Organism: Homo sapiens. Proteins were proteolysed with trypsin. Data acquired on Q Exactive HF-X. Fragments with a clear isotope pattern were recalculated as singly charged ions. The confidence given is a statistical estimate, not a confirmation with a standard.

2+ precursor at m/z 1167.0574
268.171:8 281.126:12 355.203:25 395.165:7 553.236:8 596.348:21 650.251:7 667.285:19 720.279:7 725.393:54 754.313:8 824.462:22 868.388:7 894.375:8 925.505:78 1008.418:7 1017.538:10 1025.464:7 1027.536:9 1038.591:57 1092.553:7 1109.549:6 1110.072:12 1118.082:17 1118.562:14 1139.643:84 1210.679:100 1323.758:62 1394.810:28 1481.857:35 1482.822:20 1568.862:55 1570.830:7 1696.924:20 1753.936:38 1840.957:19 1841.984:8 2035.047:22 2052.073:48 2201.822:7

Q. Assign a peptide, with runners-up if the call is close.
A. NS[Phospho]PNSGQSSALATLTVEQLSSR[Label:13C(6)]
Assignment confidence: 0.99
Alternative assignments: n/a

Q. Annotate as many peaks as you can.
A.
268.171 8 y2
281.126 12 b3-H3PO4
355.203 25 y3
395.165 7 b4-H3PO4
553.236 8 n/a
596.348 21 y5
650.251 7 n/a
667.285 19 b7-H3PO4
720.279 7 n/a
725.393 54 y6
754.313 8 b8-H3PO4
824.462 22 y7
868.388 7 n/a
894.375 8 n/a
925.505 78 y8
1008.418 7 n/a
1017.538 10 y20-H2O²⁺
1025.464 7 b11-H3PO4
1027.536 9 n/a
1038.591 57 y9
1092.553 7 n/a
1109.549 6 n/a
1110.072 12 n/a
1118.082 17 p-H3PO4²⁺
1118.562 14 n/a
1139.643 84 y10
1210.679 100 y11
1323.758 62 y12
1394.810 28 y13
1481.857 35 n/a
1482.822 20 n/a
1568.862 55 y15
1570.830 7 n/a
1696.924 20 y16
1753.936 38 y17
1840.957 19 y18
1841.984 8 n/a
2035.047 22 y20-NH3
2052.073 48 y20
2201.822 7 n/a

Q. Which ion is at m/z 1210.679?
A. The ion y11 accounts for m/z 1210.679: the last 11 residues (ATLTVEQLSSR), charge 1+.

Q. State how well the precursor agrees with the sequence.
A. m/z (calc) = 1167.0574; error = 0.0 ppm.